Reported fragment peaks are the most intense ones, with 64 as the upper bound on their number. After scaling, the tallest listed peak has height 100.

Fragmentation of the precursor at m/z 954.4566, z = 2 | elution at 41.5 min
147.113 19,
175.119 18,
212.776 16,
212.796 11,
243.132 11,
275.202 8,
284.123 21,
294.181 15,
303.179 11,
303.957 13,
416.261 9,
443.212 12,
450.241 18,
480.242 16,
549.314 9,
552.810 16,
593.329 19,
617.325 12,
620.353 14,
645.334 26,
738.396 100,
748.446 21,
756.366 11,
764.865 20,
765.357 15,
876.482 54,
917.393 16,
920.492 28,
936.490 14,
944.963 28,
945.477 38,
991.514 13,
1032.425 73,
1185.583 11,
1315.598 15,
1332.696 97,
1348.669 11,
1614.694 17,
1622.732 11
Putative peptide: GRTQEETDDPSVIGEFK - 0.90
Elemental formula: C80H126N22O32 | Calculated mass: 1906.8908 Da | Backbone bonds with an ion: 6 of 16 | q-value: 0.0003 | Source protein: Dysferlin (Dysf, Q9ESD7) | Position in protein: 1540-1556 | Protein's organism: Mus musculus | Order not fixed by the main ion series: G1-D8, P10-V12, G14-E15
Identified fragments: {"147.113": "y1", "294.181": "y2", "480.242": "y4", "593.329": "y5", "876.482": "y8", "917.393": "b8", "991.514": "y9", "1032.425": "b9"}

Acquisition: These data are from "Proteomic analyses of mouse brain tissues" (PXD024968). The specimen is from Mus musculus. The digest was prepared with trypsin. Fragment spectra were generated by HCD and measured on Q Exactive HF.